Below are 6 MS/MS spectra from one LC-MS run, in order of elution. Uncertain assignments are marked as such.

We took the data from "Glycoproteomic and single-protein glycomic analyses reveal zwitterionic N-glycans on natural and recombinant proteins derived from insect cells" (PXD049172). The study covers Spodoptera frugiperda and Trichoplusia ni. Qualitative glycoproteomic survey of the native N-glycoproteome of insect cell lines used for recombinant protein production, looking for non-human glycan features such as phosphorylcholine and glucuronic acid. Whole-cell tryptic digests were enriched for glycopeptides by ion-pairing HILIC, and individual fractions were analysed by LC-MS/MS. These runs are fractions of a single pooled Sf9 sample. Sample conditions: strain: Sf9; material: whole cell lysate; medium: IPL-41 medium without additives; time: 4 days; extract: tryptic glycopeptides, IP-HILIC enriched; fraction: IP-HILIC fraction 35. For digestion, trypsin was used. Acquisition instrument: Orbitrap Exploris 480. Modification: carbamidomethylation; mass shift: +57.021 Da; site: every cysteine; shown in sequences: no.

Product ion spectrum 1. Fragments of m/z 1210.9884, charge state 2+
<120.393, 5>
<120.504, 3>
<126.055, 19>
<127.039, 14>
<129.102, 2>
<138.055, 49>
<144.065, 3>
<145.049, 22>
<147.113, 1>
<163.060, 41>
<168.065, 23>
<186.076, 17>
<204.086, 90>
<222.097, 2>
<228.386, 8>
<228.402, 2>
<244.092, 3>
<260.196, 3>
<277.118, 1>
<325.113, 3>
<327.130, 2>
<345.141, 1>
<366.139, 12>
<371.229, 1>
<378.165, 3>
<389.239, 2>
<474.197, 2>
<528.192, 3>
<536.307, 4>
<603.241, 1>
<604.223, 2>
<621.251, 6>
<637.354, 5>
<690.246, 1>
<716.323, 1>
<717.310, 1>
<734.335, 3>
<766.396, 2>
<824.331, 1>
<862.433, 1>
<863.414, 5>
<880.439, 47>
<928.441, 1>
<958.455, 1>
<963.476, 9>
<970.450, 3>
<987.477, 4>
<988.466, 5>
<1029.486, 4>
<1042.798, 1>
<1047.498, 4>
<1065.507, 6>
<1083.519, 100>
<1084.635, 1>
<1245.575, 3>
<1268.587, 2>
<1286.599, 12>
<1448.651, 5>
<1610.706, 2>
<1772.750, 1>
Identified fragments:
- y_1-18, 129.102
- HexNAc fragment oxonium, 138.055
- HexNAc fragment oxonium, 144.065
- y_1, 147.113
- HexNAc-2H2O oxonium, 168.065
- HexNAc-H2O oxonium, 186.076
- HexNAc oxonium, 204.086
- b_2, 244.092
- y_2, 260.196
- internal FE, 277.118
- b_3-18, 327.130
- b_3, 345.141
- HexHexNAc oxonium, 366.139
- y_3-18, 371.229
- internal ETF, 378.165
- y_3, 389.239
- b_4-18, 474.197
- Hex2HexNAc oxonium, 528.192
- y_4, 536.307
- b_5-18, 603.241
- b_5-17, 604.223
- b_5, 621.251
- y_5, 637.354
- b_6-18, 716.323
- b_6-17, 717.310
- b_6, 734.335
- y_6, 766.396
- Y0, 880.439
- Y1, 1083.519
- Y2, 1286.599
- Y3, 1448.651
- Y4, 1610.706
- Y5, 1772.750
Best hit: N[Glycan:HexNAc2Hex7]ETFEIK
Estimated confidence: 0.90

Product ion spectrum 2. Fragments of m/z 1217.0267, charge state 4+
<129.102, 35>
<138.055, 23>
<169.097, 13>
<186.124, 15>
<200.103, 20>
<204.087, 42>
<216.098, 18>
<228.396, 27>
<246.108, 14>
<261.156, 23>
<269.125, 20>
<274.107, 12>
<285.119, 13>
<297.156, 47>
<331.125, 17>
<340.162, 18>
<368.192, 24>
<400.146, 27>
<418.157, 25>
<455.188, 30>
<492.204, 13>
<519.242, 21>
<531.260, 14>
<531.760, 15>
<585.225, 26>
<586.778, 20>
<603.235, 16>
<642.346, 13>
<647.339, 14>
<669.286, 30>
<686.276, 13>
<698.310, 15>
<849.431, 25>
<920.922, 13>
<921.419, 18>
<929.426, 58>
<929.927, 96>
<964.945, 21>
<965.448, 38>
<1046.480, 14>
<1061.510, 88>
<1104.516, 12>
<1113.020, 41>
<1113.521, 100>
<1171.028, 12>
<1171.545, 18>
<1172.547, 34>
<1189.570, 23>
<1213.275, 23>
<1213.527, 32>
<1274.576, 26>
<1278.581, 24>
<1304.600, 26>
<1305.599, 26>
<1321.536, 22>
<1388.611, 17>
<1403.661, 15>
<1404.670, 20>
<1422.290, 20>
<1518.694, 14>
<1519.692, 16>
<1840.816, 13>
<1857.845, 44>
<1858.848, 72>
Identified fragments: nothing assigned
Best hit: no confident match

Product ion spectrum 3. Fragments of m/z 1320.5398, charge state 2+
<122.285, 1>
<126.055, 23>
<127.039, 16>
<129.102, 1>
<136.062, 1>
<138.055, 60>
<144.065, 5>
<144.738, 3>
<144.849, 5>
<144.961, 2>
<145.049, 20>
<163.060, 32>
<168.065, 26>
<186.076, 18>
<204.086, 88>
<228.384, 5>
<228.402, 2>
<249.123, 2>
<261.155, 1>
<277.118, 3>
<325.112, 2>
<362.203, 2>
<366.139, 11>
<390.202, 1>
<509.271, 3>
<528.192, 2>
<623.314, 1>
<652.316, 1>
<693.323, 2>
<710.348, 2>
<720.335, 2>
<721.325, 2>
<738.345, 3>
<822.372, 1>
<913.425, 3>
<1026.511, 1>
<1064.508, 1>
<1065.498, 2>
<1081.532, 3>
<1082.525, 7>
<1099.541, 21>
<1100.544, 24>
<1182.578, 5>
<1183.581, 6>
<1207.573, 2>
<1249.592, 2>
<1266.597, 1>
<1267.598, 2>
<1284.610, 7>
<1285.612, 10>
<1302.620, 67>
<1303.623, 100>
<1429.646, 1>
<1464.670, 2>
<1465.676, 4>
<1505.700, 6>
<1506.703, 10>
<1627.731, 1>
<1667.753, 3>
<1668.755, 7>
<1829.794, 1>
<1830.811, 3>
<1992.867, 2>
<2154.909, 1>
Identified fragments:
- y_1-18, 129.102
- HexNAc fragment oxonium, 138.055
- HexNAc fragment oxonium, 144.065
- HexNAc-2H2O oxonium, 168.065
- HexNAc-H2O oxonium, 186.076
- HexNAc oxonium, 204.086
- a_2, 249.123
- y_2, 261.155
- b_2, 277.118
- y_3, 362.203
- HexHexNAc oxonium, 366.139
- b_3, 390.202
- y_4, 509.271
- Hex2HexNAc oxonium, 528.192
- y_5, 623.314
- y_6-17, 693.323
- y_6, 710.348
- b_6-18, 720.335
- b_6-17, 721.325
- b_6, 738.345
- b_7-17, 822.372
- Y0, 1099.541
- Y0 13C, 1100.544
- Y1, 1302.620
- Y1 13C, 1303.623
- Y2, 1505.700
- Y2 13C, 1506.703
- Y3, 1667.753
- Y4, 1829.794
Best hit: EFISN[Glycan:HexNAc2Hex7]FTNK
Estimated confidence: 0.90

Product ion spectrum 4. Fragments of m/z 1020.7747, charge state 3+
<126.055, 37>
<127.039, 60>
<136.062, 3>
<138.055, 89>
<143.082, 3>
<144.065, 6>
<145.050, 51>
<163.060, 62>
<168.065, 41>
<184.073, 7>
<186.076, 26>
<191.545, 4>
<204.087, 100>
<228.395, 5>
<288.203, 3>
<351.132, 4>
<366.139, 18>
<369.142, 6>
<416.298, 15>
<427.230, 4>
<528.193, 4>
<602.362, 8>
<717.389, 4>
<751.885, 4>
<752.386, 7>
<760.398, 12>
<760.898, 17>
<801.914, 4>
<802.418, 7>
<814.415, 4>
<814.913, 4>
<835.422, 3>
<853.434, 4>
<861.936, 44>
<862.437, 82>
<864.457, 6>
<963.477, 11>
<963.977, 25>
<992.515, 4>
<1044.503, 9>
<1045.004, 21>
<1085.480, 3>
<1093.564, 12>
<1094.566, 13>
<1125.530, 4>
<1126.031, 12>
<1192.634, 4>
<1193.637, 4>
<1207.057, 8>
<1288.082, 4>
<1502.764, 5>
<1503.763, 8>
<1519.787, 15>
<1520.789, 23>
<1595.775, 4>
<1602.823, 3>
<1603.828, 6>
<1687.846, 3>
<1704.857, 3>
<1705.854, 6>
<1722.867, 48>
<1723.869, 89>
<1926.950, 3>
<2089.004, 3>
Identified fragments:
- HexNAc fragment oxonium, 138.055
- b_2, 143.082
- HexNAc fragment oxonium, 144.065
- HexNAc-2H2O oxonium, 168.065
- HexNAc-H2O oxonium, 186.076
- HexNAc oxonium, 204.087
- HexHexNAc oxonium, 366.139
- y_3, 416.298
- b_5, 427.230
- Hex2HexNAc oxonium, 528.193
- y_5, 602.362
- y_6, 717.389
- Y0(2+), 760.398
- Y0(2+) 13C, 760.898
- Y1(2+), 861.936
- Y1(2+) 13C, 862.437
- y_7, 864.457
- Y2(2+), 963.477
- Y2(2+) 13C, 963.977
- y_8, 992.515
- Y3(2+), 1044.503
- Y3(2+) 13C, 1045.004
- y_9, 1093.564
- y_9 13C, 1094.566
- Y4(2+), 1125.530
- y_10, 1192.634
- y_10 13C, 1193.637
- Y0, 1519.787
- Y0 13C, 1520.789
- Y1, 1722.867
- Y1 13C, 1723.869
Best hit: AAAN[Glycan:HexNAc2Hex7]VTQFDADLRK
Estimated confidence: 0.90

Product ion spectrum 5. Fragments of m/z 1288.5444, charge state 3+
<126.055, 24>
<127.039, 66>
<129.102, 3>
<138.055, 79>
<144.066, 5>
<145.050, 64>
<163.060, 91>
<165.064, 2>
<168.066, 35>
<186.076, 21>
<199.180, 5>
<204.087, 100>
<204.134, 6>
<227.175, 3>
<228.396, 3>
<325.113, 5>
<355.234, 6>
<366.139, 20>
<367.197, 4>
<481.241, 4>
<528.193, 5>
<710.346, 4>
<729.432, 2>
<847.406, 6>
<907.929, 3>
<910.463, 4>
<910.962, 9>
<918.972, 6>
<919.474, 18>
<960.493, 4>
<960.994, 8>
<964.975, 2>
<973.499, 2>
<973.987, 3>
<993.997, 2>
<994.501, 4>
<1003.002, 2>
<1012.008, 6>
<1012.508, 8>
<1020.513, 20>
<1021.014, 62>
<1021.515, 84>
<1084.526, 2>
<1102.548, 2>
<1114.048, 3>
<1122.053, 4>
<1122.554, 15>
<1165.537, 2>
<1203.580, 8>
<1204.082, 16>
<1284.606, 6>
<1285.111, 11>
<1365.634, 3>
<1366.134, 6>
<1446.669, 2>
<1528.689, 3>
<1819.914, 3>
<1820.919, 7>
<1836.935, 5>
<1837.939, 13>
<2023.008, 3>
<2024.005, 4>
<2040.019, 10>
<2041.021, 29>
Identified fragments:
- y_1-18, 129.102
- HexNAc fragment oxonium, 138.055
- HexNAc fragment oxonium, 144.066
- HexNAc-2H2O oxonium, 168.066
- HexNAc-H2O oxonium, 186.076
- a_2, 199.180
- HexNAc oxonium, 204.087
- y_2, 204.134
- b_2, 227.175
- b_3, 355.234
- HexHexNAc oxonium, 366.139
- y_3, 367.197
- y_4, 481.241
- Hex2HexNAc oxonium, 528.193
- y_6, 710.346
- b_6, 729.432
- y_7, 847.406
- Y0(2+), 918.972
- Y1(2+), 1020.513
- Y2(2+), 1122.053
- y_10-18, 1203.580
- Y0, 1836.935
- Y1, 2040.019
Best hit: LLQFNLFN[Glycan:HexNAc2Hex10]HTQNYGK
Estimated confidence: 0.90

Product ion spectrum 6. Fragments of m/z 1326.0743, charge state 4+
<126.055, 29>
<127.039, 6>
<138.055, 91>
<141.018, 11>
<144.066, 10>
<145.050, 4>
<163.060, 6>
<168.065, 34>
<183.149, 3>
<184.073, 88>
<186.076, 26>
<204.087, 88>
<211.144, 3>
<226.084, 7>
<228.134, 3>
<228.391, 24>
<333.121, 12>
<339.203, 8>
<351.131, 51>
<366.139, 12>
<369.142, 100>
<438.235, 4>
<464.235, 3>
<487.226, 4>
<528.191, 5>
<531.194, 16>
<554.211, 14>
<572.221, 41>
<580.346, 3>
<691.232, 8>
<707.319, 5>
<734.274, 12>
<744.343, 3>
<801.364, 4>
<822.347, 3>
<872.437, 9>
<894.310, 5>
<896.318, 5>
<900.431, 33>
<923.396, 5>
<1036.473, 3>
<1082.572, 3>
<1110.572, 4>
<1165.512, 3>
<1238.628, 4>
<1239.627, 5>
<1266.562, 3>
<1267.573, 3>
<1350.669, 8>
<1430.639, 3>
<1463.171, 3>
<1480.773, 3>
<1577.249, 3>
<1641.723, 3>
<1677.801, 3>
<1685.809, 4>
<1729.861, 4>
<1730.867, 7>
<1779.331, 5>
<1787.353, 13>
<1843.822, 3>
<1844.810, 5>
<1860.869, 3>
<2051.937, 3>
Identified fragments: nothing assigned
Best hit: unknown